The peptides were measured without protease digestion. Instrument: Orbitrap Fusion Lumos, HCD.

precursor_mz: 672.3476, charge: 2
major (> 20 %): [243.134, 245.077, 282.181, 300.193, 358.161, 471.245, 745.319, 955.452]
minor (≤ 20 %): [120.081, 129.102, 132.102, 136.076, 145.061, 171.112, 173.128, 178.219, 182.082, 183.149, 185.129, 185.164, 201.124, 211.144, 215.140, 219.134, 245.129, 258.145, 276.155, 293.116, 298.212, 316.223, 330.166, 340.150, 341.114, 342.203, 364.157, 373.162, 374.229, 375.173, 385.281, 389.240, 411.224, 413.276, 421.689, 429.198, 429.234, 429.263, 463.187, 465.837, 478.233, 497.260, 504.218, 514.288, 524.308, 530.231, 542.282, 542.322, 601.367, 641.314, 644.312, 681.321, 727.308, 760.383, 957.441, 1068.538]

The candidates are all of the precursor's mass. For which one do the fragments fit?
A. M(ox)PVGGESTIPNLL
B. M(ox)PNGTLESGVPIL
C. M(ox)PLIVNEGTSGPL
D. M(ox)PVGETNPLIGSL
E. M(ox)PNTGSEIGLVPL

D
The matched b and y ions number 1 for A, 1 for B, 1 for C, 8 for D and 1 for E.

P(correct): 99%
Fragment ions:
mz,ion
132.102,y1
201.124,y2-18
219.134,y2
258.145,y3-18
276.155,y3
389.240,y4
530.231,b5
681.321,b7-64
727.308,b7-18
745.319,b7
955.452,b9
1068.538,b10